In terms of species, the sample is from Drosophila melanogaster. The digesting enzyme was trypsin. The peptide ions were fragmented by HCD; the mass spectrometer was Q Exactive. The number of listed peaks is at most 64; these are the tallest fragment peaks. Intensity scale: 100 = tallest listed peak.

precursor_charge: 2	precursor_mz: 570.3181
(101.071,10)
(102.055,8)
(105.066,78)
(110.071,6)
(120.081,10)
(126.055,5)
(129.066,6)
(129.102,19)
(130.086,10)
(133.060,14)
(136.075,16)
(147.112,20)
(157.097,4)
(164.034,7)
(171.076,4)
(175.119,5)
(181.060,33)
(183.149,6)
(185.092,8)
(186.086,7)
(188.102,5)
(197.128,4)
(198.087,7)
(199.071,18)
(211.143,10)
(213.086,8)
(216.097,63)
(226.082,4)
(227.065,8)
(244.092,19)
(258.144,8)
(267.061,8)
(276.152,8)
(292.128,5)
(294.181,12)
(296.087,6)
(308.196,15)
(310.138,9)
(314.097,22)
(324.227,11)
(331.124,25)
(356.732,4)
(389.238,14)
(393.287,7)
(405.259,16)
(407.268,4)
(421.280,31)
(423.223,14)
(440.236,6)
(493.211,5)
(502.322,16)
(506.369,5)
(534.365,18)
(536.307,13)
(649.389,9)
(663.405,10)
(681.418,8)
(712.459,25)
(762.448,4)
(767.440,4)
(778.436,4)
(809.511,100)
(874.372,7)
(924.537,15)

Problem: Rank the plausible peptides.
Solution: SQDPPIIIEK (99%)

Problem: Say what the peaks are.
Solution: 101.071 -> immonium Q, 102.055 -> immonium E, 129.102 -> y1-H2O+, 130.086 -> y1-NH3+, 147.112 -> y1+, 183.149 -> internal-PI-CO, 185.092 -> internal-DP-CO, 188.102 -> a2+, 198.087 -> b2-H2O+, 199.071 -> b2-NH3+, 211.143 -> internal-PI, 213.086 -> internal-DP, 216.097 -> b2+, 244.092 -> internal-QD, 258.144 -> y2-H2O+, 276.152 -> y2+, 308.196 -> internal-PPI, 310.138 -> internal-DPP, 314.097 -> b3-NH3+, 324.227 -> internal-PII, 331.124 -> b3+, 356.732 -> y6++, 389.238 -> y3+, 405.259 -> y7++, 421.280 -> internal-PPII, 423.223 -> internal-DPPI, 502.322 -> y4+, 534.365 -> internal-PPIII, 663.405 -> internal-PPIIIE, 712.459 -> y6+, 809.511 -> y7+, 924.537 -> y8+

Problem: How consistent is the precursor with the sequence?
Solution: The error is -1.5 ppm, given a calculated m/z of 570.3190.

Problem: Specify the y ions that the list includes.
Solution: y1, y2, y3, y4, y6, y7 and y8.

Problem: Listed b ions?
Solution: b2 and b3.